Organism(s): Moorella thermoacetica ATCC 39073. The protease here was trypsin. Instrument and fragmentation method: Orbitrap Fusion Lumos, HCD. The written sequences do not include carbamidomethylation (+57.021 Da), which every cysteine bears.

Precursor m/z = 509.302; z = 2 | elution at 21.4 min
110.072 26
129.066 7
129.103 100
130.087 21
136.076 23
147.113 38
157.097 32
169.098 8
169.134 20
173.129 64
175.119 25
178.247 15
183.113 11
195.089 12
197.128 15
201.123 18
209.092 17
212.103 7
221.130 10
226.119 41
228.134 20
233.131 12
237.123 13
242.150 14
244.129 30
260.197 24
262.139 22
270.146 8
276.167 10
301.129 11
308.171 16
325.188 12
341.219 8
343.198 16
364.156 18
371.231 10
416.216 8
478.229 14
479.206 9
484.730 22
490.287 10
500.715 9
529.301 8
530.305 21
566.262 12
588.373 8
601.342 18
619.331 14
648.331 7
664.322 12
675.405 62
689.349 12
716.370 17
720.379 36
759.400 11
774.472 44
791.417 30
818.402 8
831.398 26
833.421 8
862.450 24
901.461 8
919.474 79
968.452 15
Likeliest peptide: DKVSSLQLK, probability 99%
PTMs: none
Chemical formula: C44H80N12O15
Monoisotopic mass: 1016.5866 Da
Intensity explained: 32%
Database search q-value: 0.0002
Neutral mass: 1016.589 Da
Fragment ions: 147.113: y(1); 260.197: y(2); 588.373: y(5); 675.405: y(6); 774.472: y(7); 244.129: b(2); 343.198: b(3); 129.103: y(1)-18; 130.087: y(1)-17; 371.231: y(3)-17; 226.119: b(2)-18; 325.188: b(3)-18; 416.216: int(SSLQ)
Apparently also in the isolation window: VGAATETELK (2+, m/z 509.77): 157.097: b(2); 228.134: b(3); 490.287: y(4); 619.331: y(5); 720.379: y(6); 791.417: y(7); 862.450: y(8); 919.474: y(9)